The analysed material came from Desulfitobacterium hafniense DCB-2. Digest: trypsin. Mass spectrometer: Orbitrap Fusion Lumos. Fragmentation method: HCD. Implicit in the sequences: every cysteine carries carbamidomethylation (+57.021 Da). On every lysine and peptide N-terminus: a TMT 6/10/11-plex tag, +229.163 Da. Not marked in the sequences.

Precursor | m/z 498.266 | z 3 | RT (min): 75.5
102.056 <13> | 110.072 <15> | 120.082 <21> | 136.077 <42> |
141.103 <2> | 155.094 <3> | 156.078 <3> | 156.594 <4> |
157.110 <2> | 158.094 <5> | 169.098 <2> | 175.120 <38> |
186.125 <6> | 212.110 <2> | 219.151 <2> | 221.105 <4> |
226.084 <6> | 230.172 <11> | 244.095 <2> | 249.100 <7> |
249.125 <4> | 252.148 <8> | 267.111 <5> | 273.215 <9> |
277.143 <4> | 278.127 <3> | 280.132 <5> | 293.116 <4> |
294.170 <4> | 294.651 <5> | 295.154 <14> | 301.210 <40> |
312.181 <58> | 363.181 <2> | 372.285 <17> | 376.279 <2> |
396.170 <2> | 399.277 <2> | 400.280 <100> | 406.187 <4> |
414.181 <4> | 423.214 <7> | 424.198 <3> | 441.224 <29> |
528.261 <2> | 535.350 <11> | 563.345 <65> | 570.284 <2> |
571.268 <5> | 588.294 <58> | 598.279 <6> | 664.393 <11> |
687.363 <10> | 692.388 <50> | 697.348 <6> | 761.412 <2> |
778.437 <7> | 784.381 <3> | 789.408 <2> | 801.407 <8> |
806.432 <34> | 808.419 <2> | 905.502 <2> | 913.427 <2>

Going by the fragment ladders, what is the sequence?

The precursor ion at m/z 498.266 carries charge 3+, so its neutral mass is 1491.776 Da.

Reading from the C-terminal end, the y series starts at water plus a proton (19.018):
y1 175.120: +156.102 = R
y2 312.181: +137.061 = H
y3 441.224: +129.043 = E
y4 588.294: +147.070 = F
y5 687.363: +99.069 = V
y6 801.407: +114.044 = N
Remaining mass between the last y ion and MH+: 691.38 = a gap (residues unknown)

Starting from a proton (1.007), the b series reads from the N-terminus:
b1 301.210: +300.203 = A with the terminal +229.16
b2 400.280: +99.070 = V
b3 563.345: +163.065 = Y
b4 692.388: +129.043 = E
b5 806.432: +114.044 = N
b6 905.502: +99.070 = V

AVYENVFEHR matches; calculated mass 1491.767 Da.

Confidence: high, 99%
Explained peaks: 175.120 y1, 312.181 y2, 156.594 y2 2+, 441.224 y3, 588.294 y4, 294.651 y4 2+, 687.363 y5, 801.407 y6, 301.210 b1, 400.280 b2, 563.345 b3, 692.388 b4, 806.432 b5, 905.502 b6, 157.110 y1-H2O, 158.094 y1-NH3, 294.170 y2-H2O, 295.154 y2-NH3, 423.214 y3-H2O, 424.198 y3-NH3, 212.110 y3-H2O 2+, 570.284 y4-H2O, 571.268 y4-NH3, 784.381 y6-NH3, 913.427 y7-NH3, 789.408 b5-NH3, 273.215 a1, 372.285 a2, 535.350 a3, 664.393 a4, 778.437 a5, 226.084 int EN-H2O, 244.095 int EN, 249.100 int EH-H2O, 267.111 int EH, 293.116 int YE, 396.170 int FEH-H2O, 414.181 int FEH, 102.056 Imm-E, 110.072 Imm-H, 120.082 Imm-F, 136.077 Imm-Y, 230.172 tag ion